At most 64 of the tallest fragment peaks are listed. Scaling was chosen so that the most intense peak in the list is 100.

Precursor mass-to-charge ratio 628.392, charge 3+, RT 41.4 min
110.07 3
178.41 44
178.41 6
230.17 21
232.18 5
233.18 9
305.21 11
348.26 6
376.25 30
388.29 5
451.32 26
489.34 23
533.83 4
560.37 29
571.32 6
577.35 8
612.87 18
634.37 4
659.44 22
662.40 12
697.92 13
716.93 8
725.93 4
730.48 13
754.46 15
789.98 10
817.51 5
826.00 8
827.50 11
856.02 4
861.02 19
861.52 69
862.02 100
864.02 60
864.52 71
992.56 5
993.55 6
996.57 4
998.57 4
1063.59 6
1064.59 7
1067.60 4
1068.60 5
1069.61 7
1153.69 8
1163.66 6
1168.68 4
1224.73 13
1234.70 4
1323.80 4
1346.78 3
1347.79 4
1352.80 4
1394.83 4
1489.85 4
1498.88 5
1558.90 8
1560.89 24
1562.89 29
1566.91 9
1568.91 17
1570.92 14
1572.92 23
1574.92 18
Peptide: (tmtpro)-IAAVLTDSFPLK(tmtpro) - 60%
Observed mass: 1882.154 Da
Ion assignments:
305.21 intact tag
451.32 y(1)
489.34 b(2)
560.37 b(3)
612.87 y(8)^2
659.44 b(4)
662.40 y(9)^2
697.92 y(10)^2
993.55 y(6)-NH3
1224.73 y(8)
1323.80 y(9)
1394.83 y(10)

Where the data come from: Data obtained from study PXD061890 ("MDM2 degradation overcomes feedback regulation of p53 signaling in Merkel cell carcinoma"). Sample: Homo sapiens. Proteins were proteolysed with trypsin. Acquisition details: instrument Orbitrap Fusion Lumos, fragmentation HCD.